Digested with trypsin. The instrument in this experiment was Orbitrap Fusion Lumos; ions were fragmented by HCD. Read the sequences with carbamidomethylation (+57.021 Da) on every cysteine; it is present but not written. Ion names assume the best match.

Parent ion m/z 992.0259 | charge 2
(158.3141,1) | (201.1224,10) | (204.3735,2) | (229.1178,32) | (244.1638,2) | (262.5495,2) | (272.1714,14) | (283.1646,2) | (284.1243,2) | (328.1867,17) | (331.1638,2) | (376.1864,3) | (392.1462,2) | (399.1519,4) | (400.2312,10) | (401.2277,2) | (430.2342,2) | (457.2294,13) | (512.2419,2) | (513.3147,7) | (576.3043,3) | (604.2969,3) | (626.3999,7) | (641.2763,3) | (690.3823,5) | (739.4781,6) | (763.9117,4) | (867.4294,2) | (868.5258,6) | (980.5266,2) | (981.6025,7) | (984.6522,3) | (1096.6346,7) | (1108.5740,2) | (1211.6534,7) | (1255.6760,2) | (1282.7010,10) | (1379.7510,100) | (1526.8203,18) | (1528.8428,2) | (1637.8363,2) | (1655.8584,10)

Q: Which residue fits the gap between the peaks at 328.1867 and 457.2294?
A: Peak-to-peak difference 129.0427; matches glutamate (E), residue mass 129.0426.

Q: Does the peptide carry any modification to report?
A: No, nothing to report.

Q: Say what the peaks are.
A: 201.1224 a_2, 229.1178 b_2, 272.1714 y_2, 284.1243 PAD internal, 328.1867 b_3, 376.1864 VEF internal, 399.1519 PADD internal, 400.2312 y_3, 457.2294 b_4, 513.3147 y_4, 576.3043 a_5, 604.2969 b_5, 626.3999 y_5, 641.2763 PADDLE internal, 690.3823 y_12(2+), 739.4781 y_6, 763.9117 y_13(2+), 868.5258 y_7, 981.6025 y_8, 1096.6346 y_9, 1211.6534 y_10, 1282.7010 y_11, 1379.7510 y_12, 1526.8203 y_13, 1637.8363 y_14-H2O, 1655.8584 y_14

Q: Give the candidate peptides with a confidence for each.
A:
  DLVEFPADDLELLLQPR (99%)

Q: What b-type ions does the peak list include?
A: b2, b3, b4 and b5.

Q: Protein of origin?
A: Dedicator of cytokinesis protein 6 (DOCK6, Q96HP0), residues 74 to 90.

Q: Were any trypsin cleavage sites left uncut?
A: The peptide contains none.